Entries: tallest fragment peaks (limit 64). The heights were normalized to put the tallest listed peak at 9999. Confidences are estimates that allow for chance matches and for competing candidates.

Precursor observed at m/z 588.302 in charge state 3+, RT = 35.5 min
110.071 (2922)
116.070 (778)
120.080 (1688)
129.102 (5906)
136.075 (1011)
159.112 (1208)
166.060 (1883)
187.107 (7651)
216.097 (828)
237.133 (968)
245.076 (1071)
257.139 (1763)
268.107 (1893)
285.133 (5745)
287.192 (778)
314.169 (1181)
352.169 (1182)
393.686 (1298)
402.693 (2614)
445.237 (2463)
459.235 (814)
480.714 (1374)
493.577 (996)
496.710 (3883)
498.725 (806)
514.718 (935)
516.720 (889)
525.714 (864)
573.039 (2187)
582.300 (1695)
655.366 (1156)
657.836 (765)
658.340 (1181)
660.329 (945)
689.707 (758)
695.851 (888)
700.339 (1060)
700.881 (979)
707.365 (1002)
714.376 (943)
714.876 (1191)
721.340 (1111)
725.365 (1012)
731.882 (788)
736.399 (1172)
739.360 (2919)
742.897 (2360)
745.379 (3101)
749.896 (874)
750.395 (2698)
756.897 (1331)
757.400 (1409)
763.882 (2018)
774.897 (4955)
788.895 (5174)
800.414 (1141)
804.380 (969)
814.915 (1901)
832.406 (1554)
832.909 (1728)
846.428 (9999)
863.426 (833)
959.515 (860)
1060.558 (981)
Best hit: VHRYM(ox)TITSERSVPA, probability 0.99
Molecular formula: C75H123N23O24S
Backbone bonds with an ion: 9 of 14
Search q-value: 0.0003
Protein: EGF-containing fibulin-like extracellular matrix protein 2 (EFEMP2, O95967)
Taxon: Homo sapiens
Measured neutral mass: 1761.884 Da
Peak assignments:
110.071 (2922) <imm H>
116.070 (778) <?>
120.080 (1688) <?>
129.102 (5906) <?>
136.075 (1011) <imm Y>
159.112 (1208) <?>
166.060 (1883) <?>
187.107 (7651) <y2>
216.097 (828) <?>
237.133 (968) <b2>
245.076 (1071) <?>
257.139 (1763) <?>
268.107 (1893) <?>
285.133 (5745) <?>
287.192 (778) <?>
314.169 (1181) <?>
352.169 (1182) <b5²⁺>
393.686 (1298) <b6-H2O²⁺>
402.693 (2614) <b6²⁺>
445.237 (2463) <?>
459.235 (814) <b7²⁺>
480.714 (1374) <?>
493.577 (996) <?>
496.710 (3883) <?>
498.725 (806) <?>
514.718 (935) <?>
516.720 (889) <?>
525.714 (864) <?>
573.039 (2187) <?>
582.300 (1695) <parent-H2O³⁺>
655.366 (1156) <?>
657.836 (765) <?>
658.340 (1181) <?>
660.329 (945) <?>
689.707 (758) <?>
695.851 (888) <b11²⁺>
700.339 (1060) <?>
700.881 (979) <?>
707.365 (1002) <?>
714.376 (943) <?>
714.876 (1191) <?>
721.340 (1111) <?>
725.365 (1012) <?>
731.882 (788) <y13-CH4SO²⁺>
736.399 (1172) <?>
739.360 (2919) <b12²⁺>
742.897 (2360) <?>
745.379 (3101) <y7>
749.896 (874) <?>
750.395 (2698) <?>
756.897 (1331) <?>
757.400 (1409) <?>
763.882 (2018) <y13²⁺>
774.897 (4955) <?>
788.895 (5174) <b13²⁺>
800.414 (1141) <y14-CH4SO²⁺>
804.380 (969) <b6>
814.915 (1901) <?>
832.406 (1554) <y14²⁺>
832.909 (1728) <y14²⁺ iso1>
846.428 (9999) <y8>
863.426 (833) <?>
959.515 (860) <y9>
1060.558 (981) <y10>

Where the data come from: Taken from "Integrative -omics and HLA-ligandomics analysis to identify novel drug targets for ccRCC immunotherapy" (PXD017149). Species sampled: Homo sapiens. Recorded for this sample: material: tumor tissue; clinical group: clear cell renal cell carcinoma; extract: HLA class II peptides (Tü39 and L243 immunoprecipitation). Digestion protocol: none (no protease). Run on LTQ Orbitrap, fragmented with HCD.